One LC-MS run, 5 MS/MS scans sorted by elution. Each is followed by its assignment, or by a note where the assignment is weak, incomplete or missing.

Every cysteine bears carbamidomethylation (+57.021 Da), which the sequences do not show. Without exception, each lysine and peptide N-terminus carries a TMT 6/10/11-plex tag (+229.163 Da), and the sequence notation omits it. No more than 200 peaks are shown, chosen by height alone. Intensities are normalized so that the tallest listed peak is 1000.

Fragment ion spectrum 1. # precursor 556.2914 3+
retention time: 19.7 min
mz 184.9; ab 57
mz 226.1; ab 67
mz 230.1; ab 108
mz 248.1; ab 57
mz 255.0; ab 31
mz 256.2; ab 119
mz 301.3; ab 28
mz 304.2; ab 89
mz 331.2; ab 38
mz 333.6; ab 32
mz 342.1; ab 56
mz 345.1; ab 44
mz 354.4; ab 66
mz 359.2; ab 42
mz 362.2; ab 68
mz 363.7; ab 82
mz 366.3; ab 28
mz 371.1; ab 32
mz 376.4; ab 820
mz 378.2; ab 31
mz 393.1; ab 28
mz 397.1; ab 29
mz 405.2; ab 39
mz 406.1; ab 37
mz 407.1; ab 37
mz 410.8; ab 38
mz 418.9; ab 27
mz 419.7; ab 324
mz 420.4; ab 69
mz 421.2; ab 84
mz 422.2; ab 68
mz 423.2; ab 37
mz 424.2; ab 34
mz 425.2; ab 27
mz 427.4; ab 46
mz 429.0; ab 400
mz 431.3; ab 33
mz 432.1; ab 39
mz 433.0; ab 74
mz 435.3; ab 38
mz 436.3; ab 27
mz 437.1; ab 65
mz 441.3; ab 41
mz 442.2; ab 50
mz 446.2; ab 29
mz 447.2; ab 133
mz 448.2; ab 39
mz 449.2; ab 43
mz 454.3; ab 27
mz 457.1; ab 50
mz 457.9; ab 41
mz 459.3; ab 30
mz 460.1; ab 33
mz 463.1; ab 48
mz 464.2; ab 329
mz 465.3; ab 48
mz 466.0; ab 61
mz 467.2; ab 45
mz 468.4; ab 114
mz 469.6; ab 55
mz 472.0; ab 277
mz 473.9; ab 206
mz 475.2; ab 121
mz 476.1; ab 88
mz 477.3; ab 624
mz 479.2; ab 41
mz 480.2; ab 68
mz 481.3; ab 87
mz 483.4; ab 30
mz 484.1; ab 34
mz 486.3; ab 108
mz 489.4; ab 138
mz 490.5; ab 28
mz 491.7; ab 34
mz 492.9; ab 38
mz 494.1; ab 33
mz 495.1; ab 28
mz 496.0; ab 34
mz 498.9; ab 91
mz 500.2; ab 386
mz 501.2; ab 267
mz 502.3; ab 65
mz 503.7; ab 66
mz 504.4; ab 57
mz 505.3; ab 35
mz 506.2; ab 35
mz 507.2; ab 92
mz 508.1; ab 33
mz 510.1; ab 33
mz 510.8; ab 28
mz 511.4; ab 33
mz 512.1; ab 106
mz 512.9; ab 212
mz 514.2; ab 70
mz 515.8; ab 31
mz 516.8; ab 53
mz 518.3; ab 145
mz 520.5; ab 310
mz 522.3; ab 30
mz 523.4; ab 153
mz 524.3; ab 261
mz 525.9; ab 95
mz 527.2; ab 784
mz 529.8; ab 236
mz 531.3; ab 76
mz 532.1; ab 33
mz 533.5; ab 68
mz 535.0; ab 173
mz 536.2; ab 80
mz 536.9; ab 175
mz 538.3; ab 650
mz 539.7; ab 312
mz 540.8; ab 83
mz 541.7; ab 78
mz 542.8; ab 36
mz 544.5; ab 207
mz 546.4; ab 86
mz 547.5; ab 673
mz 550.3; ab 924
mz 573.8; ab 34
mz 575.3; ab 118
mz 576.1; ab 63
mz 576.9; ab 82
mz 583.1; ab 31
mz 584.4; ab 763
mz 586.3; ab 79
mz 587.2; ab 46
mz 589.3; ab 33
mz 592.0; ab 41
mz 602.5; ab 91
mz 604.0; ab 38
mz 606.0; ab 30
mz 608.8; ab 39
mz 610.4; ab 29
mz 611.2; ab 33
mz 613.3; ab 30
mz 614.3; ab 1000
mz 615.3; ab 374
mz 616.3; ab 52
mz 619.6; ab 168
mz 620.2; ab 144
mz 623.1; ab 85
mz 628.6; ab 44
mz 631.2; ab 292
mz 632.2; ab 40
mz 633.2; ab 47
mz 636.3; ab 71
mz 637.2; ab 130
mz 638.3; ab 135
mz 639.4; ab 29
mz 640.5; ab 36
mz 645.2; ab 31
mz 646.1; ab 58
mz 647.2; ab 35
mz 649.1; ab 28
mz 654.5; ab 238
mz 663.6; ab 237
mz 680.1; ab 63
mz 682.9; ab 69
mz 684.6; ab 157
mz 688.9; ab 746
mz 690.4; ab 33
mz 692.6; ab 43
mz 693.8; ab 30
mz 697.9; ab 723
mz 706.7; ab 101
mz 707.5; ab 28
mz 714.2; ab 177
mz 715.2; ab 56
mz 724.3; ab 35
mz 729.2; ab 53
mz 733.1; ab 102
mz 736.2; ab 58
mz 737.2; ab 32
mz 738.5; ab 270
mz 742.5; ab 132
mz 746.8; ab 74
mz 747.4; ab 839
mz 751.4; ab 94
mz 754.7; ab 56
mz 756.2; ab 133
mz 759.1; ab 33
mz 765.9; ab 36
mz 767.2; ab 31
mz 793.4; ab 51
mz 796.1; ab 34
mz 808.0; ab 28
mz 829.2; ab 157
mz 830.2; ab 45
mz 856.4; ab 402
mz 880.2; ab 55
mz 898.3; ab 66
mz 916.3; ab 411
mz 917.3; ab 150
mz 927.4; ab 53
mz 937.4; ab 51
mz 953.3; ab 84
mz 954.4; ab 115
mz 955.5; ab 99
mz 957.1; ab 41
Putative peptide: TVAIHSDVDASSVH
Estimated confidence: 99%
Modifications: only the fixed ones
Matched intensity: 37%
Specificity: one end was not made by the enzyme
Order not shown by the fragments: V2-I4, V8-D9
Marked peaks:
ion	m/z
y2	255.0
b1	331.2
y3	342.1
b5++	376.4
b6++	419.7
y4	429.0
b7-H2O++	468.4
b7++	477.3
y5	500.2
y10++	527.2
parent-H2O+++	550.3
b9++	584.4
b4	614.3
b4 13C	615.3
b10++	620.2
b11-H2O++	654.5
b11++	663.6
b12++	706.7
y7	714.2
y7 13C	715.2
b13-H2O++	747.4
b5	751.4
b13++	756.2
y9	916.3
y9 13C	917.3

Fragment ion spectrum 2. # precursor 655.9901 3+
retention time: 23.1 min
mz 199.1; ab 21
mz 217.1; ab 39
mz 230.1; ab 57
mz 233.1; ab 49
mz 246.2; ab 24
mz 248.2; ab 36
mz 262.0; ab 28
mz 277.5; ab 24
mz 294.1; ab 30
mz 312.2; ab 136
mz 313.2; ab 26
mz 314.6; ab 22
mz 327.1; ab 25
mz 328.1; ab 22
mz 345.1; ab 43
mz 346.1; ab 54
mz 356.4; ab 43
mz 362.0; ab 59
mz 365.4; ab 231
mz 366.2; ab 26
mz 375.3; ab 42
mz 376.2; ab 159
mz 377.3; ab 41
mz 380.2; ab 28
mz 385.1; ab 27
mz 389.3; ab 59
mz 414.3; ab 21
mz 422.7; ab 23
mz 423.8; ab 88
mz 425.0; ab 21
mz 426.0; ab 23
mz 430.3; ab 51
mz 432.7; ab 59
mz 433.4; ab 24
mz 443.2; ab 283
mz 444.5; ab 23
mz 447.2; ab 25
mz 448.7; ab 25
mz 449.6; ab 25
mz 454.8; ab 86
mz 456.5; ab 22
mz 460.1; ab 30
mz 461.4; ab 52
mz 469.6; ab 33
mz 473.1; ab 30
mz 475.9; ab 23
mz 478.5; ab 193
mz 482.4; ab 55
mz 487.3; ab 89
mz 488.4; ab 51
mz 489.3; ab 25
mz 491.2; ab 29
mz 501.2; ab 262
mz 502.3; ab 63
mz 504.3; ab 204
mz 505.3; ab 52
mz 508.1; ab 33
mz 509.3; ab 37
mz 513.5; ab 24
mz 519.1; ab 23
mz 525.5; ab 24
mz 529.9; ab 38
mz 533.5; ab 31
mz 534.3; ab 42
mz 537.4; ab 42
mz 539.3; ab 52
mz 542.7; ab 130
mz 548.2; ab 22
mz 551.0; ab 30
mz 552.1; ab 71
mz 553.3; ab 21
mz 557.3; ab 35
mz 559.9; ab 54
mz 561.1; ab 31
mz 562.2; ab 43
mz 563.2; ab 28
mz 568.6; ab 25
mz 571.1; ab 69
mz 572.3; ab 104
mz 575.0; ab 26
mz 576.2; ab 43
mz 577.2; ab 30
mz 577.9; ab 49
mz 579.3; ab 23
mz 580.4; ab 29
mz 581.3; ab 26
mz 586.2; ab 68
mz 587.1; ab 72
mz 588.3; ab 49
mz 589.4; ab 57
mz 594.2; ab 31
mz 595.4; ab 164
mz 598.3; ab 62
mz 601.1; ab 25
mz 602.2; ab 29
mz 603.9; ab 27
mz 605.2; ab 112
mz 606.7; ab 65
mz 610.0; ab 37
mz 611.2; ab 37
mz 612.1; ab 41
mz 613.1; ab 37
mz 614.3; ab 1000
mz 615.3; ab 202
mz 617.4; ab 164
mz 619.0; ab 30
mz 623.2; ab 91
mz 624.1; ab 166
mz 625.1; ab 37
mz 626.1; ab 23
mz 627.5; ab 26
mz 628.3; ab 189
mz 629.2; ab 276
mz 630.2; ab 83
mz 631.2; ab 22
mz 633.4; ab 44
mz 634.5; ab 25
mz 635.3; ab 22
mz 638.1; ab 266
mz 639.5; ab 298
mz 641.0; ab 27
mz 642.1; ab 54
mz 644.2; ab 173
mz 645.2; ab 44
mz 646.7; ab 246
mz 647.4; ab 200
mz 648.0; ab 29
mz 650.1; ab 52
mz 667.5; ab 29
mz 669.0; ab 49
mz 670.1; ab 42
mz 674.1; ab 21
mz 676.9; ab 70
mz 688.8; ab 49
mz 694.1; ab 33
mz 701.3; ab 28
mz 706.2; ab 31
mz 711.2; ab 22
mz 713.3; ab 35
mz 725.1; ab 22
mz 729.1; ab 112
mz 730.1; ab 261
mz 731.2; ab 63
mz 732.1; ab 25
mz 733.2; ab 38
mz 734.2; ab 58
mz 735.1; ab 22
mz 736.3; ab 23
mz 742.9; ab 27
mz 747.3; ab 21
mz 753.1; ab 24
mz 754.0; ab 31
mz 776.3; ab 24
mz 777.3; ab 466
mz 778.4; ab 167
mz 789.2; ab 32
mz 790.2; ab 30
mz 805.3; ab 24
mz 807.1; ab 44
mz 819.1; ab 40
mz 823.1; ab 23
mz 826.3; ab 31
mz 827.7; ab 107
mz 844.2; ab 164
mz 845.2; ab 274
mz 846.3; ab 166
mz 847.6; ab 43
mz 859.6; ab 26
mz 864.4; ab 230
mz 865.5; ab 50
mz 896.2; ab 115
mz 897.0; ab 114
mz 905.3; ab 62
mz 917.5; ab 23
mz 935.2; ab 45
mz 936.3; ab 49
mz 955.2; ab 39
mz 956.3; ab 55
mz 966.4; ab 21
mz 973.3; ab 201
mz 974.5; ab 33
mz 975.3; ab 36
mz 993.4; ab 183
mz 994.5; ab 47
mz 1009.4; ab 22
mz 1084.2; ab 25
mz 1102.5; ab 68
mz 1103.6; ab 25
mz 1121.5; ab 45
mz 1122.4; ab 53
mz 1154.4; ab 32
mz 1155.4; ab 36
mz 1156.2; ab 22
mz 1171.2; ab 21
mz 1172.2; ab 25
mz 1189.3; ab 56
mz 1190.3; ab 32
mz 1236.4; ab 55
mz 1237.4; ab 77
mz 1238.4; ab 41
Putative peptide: TVAIYSEQDTGQ(+0.98)MHR
Estimated confidence: 85%
Close rivals: TVAIYSEQ(+0.98)DTGQMHR [10%]
Modifications: deamidation on Q12
Matched intensity: 35%
Order not shown by the fragments: T1-V2, D9-T10
Marked peaks (top candidate):
ion	m/z
y2	312.2
b2	430.3
y3	443.2
y8++	487.3
b3	501.2
b3 13C	502.3
y9-H2O++	542.7
y4	572.3
y10++	595.4
b4	614.3
b4 13C	615.3
y5	629.2
y5 13C	630.2
b5	777.3
b5 13C	778.4
b13++	827.7
y7	845.2
y7 13C	846.3
b6	864.4
b6 13C	865.5
b14++	896.2
y8	973.3
y8 13C	974.5
b7	993.4
b7 13C	994.5

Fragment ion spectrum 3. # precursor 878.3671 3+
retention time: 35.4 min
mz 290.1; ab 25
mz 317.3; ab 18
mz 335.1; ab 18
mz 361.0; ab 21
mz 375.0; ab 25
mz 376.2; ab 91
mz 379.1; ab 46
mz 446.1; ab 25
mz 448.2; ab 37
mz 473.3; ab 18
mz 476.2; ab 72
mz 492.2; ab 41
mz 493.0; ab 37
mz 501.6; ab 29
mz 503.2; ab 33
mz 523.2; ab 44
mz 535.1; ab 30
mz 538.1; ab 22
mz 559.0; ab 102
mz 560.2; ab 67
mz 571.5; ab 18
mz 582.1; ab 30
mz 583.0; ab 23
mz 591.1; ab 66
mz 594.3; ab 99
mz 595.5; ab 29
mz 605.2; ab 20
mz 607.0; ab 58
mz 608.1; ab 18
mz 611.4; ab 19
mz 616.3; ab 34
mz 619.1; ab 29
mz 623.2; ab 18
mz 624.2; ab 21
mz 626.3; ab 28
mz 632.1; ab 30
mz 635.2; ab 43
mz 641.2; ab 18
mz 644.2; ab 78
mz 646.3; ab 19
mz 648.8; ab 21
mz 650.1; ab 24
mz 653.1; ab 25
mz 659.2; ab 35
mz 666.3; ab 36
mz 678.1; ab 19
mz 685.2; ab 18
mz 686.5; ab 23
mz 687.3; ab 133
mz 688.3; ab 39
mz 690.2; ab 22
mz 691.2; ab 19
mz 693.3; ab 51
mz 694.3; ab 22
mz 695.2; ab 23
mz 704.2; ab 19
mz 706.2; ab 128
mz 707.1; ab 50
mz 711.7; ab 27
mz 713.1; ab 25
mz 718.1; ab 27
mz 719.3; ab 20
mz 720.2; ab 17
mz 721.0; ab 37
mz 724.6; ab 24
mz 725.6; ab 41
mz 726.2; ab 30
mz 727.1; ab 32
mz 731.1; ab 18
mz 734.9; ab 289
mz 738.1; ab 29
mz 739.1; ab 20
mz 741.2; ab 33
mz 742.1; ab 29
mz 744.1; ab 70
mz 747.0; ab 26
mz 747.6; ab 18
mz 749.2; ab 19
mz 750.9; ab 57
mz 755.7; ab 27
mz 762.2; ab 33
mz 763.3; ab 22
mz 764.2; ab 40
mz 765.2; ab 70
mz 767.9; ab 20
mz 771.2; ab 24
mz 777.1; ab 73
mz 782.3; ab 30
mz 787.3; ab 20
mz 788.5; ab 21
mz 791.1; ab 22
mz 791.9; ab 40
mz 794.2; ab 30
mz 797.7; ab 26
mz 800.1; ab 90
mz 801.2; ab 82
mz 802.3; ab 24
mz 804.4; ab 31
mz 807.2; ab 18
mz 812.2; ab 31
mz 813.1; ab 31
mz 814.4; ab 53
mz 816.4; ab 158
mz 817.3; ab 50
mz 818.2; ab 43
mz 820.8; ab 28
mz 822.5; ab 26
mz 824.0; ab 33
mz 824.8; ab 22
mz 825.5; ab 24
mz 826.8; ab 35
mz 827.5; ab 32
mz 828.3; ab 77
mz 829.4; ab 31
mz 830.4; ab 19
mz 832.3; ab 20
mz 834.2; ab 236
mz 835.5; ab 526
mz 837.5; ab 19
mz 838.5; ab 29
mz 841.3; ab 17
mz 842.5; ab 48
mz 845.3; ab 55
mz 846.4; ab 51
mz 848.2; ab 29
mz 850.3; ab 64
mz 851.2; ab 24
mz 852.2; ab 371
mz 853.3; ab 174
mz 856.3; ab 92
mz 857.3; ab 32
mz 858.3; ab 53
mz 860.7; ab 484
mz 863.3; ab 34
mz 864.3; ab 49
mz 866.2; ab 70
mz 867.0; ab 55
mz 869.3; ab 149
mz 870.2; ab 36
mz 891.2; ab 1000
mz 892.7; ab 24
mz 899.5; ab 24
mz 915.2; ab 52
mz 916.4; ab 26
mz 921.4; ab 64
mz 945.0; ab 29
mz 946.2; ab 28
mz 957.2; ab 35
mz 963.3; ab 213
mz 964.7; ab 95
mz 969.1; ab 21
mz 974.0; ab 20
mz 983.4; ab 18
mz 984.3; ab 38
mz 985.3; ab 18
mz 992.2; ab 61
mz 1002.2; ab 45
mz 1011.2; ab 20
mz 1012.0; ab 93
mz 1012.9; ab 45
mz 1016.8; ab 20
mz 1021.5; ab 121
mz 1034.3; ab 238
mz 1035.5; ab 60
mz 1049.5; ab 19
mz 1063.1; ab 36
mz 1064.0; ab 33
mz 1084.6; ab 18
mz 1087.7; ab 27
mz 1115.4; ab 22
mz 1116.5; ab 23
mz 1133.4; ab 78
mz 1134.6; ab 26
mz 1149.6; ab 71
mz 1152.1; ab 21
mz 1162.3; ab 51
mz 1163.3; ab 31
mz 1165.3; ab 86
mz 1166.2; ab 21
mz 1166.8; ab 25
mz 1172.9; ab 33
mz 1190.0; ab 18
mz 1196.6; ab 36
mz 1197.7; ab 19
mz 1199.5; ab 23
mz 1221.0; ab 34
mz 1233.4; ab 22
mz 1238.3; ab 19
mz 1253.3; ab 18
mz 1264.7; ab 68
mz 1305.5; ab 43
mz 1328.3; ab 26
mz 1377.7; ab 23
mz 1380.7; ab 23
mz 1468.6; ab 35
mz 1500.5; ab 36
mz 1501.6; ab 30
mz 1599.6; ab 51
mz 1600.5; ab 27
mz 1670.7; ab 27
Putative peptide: SAGNGAGGGGSMGDYMAQEDDWDR
Estimated confidence: 99%
Modifications: only the fixed ones
Matched intensity: 34%
Specificity: one end was not made by the enzyme
Order not shown by the fragments: S1-G5, G10-S11, G13-D14, Q18-E19, D23-R24
Marked peaks:
ion	m/z
y2	290.1
y3	476.2
y4	591.1
b5	616.3
b6	687.3
b6 13C	688.3
y5	706.2
y5 13C	707.1
b15++	734.9
b16++	800.1
y13++	816.4
b17++ or y6	835.5
b9	858.3
b18-H2O++	891.2
y7	963.3
b19++ or y18-H2O++	964.7
y8	1034.3
y8 13C	1035.5
b12	1133.4
b12 13C	1134.6
y9	1165.3
y9 13C	1166.2
b14	1305.5
b15	1468.6
y12	1500.5
y12 13C	1501.6
b16	1599.6
b16 13C	1600.5
b17	1670.7

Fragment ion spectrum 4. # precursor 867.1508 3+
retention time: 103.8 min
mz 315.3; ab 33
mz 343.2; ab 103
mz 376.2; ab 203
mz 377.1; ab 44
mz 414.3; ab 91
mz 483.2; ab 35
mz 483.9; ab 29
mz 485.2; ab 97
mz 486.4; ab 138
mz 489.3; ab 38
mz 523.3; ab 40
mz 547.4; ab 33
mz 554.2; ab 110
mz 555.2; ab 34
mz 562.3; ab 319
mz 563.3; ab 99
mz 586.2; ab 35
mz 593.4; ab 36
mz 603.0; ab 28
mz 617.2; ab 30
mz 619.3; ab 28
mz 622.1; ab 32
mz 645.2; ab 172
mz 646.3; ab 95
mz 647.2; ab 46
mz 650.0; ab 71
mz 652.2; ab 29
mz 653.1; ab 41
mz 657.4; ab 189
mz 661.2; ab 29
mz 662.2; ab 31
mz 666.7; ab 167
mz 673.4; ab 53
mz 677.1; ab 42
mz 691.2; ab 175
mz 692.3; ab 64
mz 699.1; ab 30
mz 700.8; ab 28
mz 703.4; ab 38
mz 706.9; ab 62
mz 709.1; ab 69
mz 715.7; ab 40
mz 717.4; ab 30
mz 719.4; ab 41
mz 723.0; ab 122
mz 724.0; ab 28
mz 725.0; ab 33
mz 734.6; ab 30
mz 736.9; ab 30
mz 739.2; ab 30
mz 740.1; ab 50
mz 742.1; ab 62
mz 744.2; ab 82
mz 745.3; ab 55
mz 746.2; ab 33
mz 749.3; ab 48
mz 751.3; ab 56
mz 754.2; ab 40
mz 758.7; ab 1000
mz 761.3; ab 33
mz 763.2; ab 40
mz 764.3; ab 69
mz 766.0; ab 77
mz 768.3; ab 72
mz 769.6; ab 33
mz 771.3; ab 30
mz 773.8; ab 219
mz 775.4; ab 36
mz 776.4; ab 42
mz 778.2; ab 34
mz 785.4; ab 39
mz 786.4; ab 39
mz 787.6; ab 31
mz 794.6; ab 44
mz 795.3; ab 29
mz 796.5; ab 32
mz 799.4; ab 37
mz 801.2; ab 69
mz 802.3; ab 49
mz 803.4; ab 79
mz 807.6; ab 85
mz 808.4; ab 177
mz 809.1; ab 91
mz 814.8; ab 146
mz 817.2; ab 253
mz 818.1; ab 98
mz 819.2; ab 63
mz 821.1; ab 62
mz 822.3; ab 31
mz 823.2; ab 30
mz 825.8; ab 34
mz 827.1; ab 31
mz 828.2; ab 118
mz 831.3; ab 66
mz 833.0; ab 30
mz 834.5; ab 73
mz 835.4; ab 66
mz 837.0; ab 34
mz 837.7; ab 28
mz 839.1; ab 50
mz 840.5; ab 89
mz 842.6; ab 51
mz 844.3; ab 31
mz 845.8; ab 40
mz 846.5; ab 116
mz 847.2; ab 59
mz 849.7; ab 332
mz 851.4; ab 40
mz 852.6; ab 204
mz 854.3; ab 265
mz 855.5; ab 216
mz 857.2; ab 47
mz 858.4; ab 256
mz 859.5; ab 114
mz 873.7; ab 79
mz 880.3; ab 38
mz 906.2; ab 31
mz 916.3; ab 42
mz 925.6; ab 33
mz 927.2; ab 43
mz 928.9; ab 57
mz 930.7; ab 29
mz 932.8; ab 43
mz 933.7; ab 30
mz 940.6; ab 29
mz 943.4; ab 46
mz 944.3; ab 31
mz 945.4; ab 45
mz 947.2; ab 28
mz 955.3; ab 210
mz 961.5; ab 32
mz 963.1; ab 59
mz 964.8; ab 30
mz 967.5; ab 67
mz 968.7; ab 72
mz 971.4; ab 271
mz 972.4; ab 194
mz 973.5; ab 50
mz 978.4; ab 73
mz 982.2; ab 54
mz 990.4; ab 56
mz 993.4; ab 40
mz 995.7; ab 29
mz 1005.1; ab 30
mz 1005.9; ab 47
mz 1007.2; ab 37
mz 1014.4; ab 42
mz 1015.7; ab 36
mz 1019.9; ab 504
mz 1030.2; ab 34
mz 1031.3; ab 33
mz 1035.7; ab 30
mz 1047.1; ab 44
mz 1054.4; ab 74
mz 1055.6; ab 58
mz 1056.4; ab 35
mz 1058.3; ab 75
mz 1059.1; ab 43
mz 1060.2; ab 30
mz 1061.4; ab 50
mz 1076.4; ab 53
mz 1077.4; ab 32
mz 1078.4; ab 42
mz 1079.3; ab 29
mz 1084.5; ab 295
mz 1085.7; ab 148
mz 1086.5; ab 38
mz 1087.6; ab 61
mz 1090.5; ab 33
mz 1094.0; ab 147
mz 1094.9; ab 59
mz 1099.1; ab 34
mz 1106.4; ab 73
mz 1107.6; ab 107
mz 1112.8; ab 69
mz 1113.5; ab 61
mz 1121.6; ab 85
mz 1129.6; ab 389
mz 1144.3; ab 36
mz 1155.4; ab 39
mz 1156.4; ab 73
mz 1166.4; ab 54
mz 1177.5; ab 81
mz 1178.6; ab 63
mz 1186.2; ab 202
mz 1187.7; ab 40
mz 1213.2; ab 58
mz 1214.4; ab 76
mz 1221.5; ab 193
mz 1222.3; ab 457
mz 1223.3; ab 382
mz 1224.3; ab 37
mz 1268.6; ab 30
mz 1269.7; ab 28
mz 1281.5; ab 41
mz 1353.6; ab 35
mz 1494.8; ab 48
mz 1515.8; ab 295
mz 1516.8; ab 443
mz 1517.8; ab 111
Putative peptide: unidentified

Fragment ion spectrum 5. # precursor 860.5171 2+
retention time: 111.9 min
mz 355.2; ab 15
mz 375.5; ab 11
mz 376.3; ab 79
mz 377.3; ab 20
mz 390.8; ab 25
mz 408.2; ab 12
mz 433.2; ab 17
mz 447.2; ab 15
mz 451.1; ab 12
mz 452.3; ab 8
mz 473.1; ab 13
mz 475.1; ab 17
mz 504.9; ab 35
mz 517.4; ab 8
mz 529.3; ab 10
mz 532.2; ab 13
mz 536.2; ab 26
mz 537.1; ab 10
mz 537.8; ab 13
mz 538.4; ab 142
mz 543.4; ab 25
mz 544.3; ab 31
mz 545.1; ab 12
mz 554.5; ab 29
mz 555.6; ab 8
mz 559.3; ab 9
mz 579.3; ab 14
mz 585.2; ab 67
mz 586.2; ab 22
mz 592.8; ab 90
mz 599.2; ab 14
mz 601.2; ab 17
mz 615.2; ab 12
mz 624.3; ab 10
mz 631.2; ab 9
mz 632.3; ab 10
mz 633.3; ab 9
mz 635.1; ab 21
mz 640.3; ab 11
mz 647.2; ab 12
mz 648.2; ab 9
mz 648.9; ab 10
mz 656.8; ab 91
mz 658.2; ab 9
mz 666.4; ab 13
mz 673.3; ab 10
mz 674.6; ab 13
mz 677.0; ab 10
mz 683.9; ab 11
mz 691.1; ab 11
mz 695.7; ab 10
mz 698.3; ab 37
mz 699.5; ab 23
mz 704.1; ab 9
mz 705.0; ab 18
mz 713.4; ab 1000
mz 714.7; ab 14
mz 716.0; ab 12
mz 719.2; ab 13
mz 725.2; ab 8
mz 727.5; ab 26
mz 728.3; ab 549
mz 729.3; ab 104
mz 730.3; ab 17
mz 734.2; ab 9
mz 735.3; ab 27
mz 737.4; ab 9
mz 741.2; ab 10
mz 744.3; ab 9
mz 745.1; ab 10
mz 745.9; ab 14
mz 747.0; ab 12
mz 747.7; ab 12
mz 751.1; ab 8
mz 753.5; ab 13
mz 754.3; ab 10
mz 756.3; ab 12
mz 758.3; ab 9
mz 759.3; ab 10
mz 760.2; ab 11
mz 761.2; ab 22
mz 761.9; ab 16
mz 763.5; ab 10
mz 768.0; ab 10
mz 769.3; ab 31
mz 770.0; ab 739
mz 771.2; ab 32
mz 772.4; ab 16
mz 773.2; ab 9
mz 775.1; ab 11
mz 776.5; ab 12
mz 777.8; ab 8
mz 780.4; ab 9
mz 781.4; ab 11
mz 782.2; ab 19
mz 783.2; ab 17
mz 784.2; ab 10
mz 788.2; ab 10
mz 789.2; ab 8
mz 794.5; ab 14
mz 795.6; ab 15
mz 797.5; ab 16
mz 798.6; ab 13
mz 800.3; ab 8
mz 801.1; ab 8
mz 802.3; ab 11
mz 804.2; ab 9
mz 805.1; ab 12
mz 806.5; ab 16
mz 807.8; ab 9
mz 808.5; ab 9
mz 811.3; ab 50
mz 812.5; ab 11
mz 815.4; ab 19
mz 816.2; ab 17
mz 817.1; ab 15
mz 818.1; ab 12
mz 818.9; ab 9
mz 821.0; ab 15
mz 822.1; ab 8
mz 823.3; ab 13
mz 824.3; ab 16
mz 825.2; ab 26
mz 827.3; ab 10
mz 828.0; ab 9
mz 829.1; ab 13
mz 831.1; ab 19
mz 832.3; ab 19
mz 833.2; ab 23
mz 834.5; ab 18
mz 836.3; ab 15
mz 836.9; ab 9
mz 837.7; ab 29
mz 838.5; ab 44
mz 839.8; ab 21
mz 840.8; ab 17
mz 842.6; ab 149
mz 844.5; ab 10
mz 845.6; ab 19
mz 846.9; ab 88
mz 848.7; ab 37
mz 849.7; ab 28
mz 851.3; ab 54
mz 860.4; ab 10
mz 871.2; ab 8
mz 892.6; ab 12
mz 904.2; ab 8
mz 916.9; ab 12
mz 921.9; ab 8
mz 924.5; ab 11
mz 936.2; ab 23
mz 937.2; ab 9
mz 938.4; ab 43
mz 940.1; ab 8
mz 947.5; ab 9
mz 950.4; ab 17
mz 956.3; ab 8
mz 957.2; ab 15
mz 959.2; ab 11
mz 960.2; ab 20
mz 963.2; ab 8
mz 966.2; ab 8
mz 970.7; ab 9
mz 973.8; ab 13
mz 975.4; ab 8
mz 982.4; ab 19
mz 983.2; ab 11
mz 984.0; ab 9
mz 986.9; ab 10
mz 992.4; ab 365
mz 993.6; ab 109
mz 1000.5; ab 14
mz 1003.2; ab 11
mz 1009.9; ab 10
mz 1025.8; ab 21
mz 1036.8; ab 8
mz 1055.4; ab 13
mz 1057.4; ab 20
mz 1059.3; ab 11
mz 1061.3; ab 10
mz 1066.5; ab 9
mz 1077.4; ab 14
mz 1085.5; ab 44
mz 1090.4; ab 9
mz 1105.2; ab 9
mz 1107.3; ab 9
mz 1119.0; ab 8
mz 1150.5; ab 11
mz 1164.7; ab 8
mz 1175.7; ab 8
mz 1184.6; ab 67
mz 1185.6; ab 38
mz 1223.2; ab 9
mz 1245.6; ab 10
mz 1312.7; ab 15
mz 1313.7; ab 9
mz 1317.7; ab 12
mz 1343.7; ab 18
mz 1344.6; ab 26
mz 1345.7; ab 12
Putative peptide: GLNTIPLFVQLLY
Estimated confidence: 99%
Modifications: only the fixed ones
Matched intensity: 22%
Specificity: one end was not made by the enzyme
Order not shown by the fragments: G1-I5, P6-L7, Q10-Y13
Marked peaks:
ion	m/z
y4	536.2
y4 13C	537.1
y5	635.1
b5	728.3
b5 13C	729.3
b7	938.4
y8	992.4
y8 13C	993.6
b8	1085.5
b9	1184.6
b9 13C	1185.6

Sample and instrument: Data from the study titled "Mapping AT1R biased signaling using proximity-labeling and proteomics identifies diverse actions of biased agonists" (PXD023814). The sample under study is from Homo sapiens. Recorded for this sample: material: cells (streptavidin-enriched proximity-labeled proteins); genotype: doxycycline-inducible AT1R-APEX overexpression; extract: biotin-streptavidin enrichment; method: TMT multiplexed labeling, Orbitrap. Enzyme used for proteolysis: trypsin. Method used for fragmentation: CID. Expect fragment mass errors of up to 0.5 m/z.